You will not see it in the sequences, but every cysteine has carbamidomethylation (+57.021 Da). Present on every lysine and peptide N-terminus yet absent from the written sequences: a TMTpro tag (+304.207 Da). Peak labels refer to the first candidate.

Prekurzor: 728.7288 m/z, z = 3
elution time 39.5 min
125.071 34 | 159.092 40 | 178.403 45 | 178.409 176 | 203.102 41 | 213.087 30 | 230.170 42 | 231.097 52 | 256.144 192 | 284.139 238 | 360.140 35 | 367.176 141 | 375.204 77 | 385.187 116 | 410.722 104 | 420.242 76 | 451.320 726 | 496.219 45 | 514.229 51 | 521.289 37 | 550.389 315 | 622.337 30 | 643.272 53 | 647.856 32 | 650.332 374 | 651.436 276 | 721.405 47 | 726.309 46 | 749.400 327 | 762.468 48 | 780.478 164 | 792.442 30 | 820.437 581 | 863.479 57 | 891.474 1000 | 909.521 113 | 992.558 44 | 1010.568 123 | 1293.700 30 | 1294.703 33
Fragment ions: immonium W (159.092), int. TE-CO (203.102), int. TE-H2O (213.087), int. TE (231.097), int. PW-CO (256.144), int. PW (284.139), int. TEE (360.140), int. PWT-H2O (367.176), int. PWT (385.187), b1 (420.242), y1 (451.320), int. PWTE (514.229), b2 (521.289), y2 (550.389), a3 (622.337), int. PWTEE (643.272), b3 (650.332), y3 (651.436), a4 (721.405), b4 (749.400), y4-H2O (762.468), y4 (780.478), a5 (792.442), b5 (820.437), a6 (863.479), b6 (891.474), y5 (909.521), y6-H2O (992.558), y6 (1010.568), y8 (1293.700), y8 13C (1294.703)
Possible identities:
1) DTEVAAPWTEETVK (99%)
Formula: C85[13C]14H156N18[15N]4O32
Monoisotopic mass: 2183.1607 Da
Mass error: +1.8 ppm
Intensity explained: 90%
Protein: Symplekin (SYMPK, Q92797)
Position in protein: 775-788
Species: Homo sapiens
Observed mass: 2183.165 Da
Residues the ladder does not order: P7-W8

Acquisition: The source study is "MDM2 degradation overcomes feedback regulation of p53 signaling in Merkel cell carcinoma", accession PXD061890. Source organism: Homo sapiens. Cells lysed in 8 M urea/EPPS, reduced (TCEP), alkylated (iodoacetamide), methanol-chloroform precipitated, trypsin digested, TMT labelled and fractionated; analysed on Orbitrap Fusion Lumos. Proteolytic enzyme: trypsin. Instrument: Orbitrap Fusion Lumos; fragmentation: HCD.